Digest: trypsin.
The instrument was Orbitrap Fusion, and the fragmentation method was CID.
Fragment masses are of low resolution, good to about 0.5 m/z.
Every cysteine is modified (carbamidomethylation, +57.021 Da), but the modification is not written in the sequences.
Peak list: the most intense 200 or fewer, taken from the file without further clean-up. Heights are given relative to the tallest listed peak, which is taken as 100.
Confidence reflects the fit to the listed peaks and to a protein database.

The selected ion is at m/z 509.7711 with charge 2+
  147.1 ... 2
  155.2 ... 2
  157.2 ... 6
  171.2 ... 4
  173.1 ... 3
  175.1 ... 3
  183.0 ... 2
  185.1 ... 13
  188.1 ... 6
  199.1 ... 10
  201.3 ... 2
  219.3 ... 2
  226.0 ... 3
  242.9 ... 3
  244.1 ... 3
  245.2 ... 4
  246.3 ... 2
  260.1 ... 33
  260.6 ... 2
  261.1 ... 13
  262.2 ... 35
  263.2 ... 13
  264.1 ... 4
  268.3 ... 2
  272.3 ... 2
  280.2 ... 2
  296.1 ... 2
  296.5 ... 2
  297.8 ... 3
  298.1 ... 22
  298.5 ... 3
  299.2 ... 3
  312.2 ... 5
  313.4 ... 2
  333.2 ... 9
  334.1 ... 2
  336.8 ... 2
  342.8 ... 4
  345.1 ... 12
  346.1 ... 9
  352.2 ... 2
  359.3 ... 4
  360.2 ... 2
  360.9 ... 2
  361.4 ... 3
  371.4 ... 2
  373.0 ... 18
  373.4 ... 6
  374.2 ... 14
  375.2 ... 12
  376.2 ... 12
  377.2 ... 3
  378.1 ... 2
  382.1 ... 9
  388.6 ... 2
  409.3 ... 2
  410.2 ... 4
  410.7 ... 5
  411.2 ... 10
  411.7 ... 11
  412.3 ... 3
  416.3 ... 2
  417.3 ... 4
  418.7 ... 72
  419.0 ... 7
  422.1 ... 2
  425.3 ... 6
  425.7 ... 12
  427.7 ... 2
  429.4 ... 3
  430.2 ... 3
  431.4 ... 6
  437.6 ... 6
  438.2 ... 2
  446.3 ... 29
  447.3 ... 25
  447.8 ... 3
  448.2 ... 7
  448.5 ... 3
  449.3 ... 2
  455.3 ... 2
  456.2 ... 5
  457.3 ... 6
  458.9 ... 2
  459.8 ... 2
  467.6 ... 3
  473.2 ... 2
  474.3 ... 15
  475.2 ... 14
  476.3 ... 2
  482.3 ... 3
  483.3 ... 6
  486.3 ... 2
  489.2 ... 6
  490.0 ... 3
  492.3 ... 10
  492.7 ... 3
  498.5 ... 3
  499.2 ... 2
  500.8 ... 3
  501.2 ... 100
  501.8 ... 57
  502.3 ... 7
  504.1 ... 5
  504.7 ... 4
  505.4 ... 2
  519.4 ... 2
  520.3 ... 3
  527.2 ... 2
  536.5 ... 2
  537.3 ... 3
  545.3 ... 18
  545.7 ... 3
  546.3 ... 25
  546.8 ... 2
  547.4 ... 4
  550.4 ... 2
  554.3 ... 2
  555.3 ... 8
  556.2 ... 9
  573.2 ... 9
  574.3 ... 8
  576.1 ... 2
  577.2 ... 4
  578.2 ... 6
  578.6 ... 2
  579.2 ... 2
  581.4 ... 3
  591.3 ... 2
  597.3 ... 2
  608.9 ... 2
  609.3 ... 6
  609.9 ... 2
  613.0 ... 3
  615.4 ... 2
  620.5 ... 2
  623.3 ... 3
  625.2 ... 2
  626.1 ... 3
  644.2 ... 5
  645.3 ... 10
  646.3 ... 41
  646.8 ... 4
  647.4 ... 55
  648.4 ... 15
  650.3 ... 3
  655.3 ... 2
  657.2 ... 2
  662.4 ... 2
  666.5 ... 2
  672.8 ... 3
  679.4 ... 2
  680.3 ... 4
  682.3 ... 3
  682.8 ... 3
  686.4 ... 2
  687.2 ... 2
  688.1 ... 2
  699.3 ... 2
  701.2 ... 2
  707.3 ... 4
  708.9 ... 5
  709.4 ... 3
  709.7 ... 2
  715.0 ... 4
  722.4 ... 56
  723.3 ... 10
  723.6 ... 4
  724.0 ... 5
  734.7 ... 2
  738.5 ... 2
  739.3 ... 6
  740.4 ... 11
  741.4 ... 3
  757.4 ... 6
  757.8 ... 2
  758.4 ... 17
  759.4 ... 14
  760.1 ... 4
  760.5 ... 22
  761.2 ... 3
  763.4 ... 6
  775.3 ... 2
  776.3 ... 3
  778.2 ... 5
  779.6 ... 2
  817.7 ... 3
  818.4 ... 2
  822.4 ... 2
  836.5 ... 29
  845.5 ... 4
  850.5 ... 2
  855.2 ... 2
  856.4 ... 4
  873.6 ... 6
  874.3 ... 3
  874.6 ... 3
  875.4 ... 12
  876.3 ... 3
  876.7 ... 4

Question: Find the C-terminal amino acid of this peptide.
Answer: The residue is lysine (K).

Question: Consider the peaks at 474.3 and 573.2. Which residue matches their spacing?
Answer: The two peaks differ by 98.9; this matches valine (V), residue mass 99.1.

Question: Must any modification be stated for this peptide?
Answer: Modifications to report: none.

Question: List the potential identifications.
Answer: SGDLTVAIDK (confidence 99%)

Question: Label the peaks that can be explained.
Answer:
y2+ 262.2
y3+ 375.2
y4+ 446.3
y5+ 545.3
y6+ 646.3
y7+ 759.4
b3+ 260.1
b4+ 373.0
b5+ 474.3
b6+ 573.2
b8+ 757.4
b5-H2O+ 456.2
a4+ 345.1
parent-H2O++ 501.2

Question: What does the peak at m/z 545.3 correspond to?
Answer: The ion y5+ gives the peak at m/z 545.3; it corresponds to the last 5 residues (VAIDK), charge 1+.

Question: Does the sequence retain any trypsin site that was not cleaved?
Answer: Zero.

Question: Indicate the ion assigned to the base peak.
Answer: m/z 501.2 is assigned as parent-H2O++, that is, the whole peptide after loss of water.